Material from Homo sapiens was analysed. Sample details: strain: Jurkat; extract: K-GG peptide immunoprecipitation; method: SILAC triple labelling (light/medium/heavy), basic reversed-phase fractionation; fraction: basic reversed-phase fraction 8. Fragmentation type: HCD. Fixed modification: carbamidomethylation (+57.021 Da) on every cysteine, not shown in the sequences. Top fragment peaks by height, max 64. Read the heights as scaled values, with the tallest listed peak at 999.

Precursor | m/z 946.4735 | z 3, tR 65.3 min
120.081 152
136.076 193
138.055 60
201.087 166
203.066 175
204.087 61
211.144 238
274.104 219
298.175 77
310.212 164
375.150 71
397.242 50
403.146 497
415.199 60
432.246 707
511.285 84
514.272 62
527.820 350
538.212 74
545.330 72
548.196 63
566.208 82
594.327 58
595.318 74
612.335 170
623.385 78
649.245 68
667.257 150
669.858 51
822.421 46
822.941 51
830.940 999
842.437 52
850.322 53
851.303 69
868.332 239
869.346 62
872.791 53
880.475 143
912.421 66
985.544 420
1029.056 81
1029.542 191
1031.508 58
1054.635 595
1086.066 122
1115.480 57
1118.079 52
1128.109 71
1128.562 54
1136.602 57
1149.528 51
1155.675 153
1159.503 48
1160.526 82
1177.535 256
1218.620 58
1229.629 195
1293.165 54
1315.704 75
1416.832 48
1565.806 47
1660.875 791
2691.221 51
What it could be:
1. SDAEYTNSPLVPTFCTPGLKIPSTKN - strong, 90%
Molecular formula: C125H197N31O42S; Monoisotopic mass: 2836.3953 Da; Precursor mass error: +1.2 ppm; Cleavages seen: 12 of 25; Protein: Spindle and kinetochore-associated protein 3 (SKA3, Q8IX90); Species: Homo sapiens; Precursor neutral mass: 2836.399 Da
Assigned peaks: 830.940 -> y15++, 1660.875 -> y15, 1054.635 -> y10, 403.146 -> b4, 985.544 -> y18++, 527.820 -> y10++, 1177.535 -> b11, 868.332 -> b8, 211.144 -> internal-PL, 274.104 -> b3, 136.076 -> Y immonium, 203.066 -> b2, 201.087 -> internal-AE, 310.212 -> internal-PLV, 1155.675 -> y11, 120.081 -> F immonium, 667.257 -> b6, 880.475 -> y16++, 566.208 -> b5, 1029.056 -> y19++, 298.175 -> internal-SPL, 1315.704 -> y12, 538.212 -> a5, 375.150 -> a4, 851.303 -> b8-NH3, 649.245 -> b6-H2O, 548.196 -> b5-H2O, 1136.602 -> y21++, 850.322 -> b8-H2O, 397.242 -> internal-SPLV, 822.421 -> y15-NH3++